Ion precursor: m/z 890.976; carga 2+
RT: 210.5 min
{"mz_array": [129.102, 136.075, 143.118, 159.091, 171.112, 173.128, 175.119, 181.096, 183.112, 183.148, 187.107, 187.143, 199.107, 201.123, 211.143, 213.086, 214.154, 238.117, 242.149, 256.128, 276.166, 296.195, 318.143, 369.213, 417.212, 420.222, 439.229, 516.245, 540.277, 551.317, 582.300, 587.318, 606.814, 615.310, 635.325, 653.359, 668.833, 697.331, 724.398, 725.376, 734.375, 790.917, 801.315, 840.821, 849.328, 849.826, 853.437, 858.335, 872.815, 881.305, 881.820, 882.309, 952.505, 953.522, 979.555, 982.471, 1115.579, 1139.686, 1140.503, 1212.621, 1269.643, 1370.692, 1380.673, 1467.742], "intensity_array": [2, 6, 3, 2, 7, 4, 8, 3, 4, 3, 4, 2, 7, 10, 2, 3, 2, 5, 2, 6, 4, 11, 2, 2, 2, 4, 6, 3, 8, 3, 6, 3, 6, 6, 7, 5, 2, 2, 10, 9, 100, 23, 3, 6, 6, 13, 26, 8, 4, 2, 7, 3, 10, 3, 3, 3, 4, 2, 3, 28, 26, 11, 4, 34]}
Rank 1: LSLPTGPYVEALTYTR (99%)
Modified residues: none; Matched intensity: 79%; Bonds covered: 14 of 15; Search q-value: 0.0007; Measured neutral mass: 1779.937 Da
What each peak is: 734.375 [y13++], 1467.742 [y13], 1212.621 [y10], 1269.643 [y11], 853.437 [y7], 790.917 [y14++], 296.195 [b3-H2O], 1370.692 [y12], 952.505 [y8], 724.398 [y6], 201.123 [b2], 725.376 [y13-H2O++], 540.277 [y4], 175.119 [y1], 171.112 [int PT-CO], 199.107 [int PT], 635.325 [y11++], 439.229 [y3], 256.128 [int PTG], 136.075 [Imm-Y], 606.814 [y10++], 615.310 [int PTGPYV], 653.359 [y5], 238.117 [int PTG-H2O], 173.128 [a2], 183.112 [b2-H2O], 276.166 [y2], 1115.579 [y9], 551.317 [b6-H2O], 516.245 [int PTGPY], 183.148 [int LP-CO], 181.096 [int PT-H2O], 318.143 [int GPY], 417.212 [int GPYV], 211.143 [int LP], 369.213 [int LPTG]

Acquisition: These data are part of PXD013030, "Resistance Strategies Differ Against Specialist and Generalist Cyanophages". Sample conditions: organism: Synechococcus; treatment: cyanophage infection. Proteins were digested with trypsin. The instrument was Q Exactive, and the fragmentation method was HCD.